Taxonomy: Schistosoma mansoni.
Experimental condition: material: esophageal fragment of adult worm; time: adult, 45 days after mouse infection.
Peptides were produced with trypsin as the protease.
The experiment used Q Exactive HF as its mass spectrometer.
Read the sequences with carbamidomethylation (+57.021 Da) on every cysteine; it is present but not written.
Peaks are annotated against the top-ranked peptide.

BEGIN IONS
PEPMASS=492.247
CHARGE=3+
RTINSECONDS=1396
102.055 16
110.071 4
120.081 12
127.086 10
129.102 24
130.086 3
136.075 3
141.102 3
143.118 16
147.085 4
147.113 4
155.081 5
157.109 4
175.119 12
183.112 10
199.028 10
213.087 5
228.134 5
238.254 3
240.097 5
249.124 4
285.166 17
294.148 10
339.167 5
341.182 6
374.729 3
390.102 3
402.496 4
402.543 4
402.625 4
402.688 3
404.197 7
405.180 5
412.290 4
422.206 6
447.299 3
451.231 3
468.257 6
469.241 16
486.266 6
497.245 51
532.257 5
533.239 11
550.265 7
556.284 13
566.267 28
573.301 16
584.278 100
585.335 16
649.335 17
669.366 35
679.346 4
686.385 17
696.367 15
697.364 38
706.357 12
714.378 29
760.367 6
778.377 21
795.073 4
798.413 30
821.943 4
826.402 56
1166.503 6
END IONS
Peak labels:
147.11,y1 +K
294.15,y2 +M(+15.99)
422.21,y3 +Q
550.27,y4 +Q
649.34,y5 +V
778.38,y6 +E
285.17,b2 +RQ
497.25,b4 +PD
249.12,b4 2+
584.28,b5 +S
697.36,b6 +I
826.40,b7 +E
129.10,y1-H2O
130.09,y1-NH3
404.20,y3-H2O
405.18,y3-NH3
486.27,y4-CH4SO
532.26,y4-H2O
533.24,y4-NH3
585.34,y5-CH4SO
714.38,y6-CH4SO
760.37,y6-H2O
566.27,b5-H2O
679.35,b6-H2O
556.28,a5
669.37,a6
798.41,a7
213.09,internal PD
228.13,internal VQ
102.06,immonium E
Shortlist:
* RQPDSIEVQQM(+15.99)K (secure, 99%)
Modified residues: oxidation on M11; Molecular formula: C60H103N19O22S; Calculated mass: 1473.7246 Da; Matched intensity: 71%; Cleavages seen: 9 of 11; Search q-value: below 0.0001; Source protein: Putative merlin/moesin/ezrin/radixin (G4VND1); Protein positions: 294-305; Taxon: Schistosoma mansoni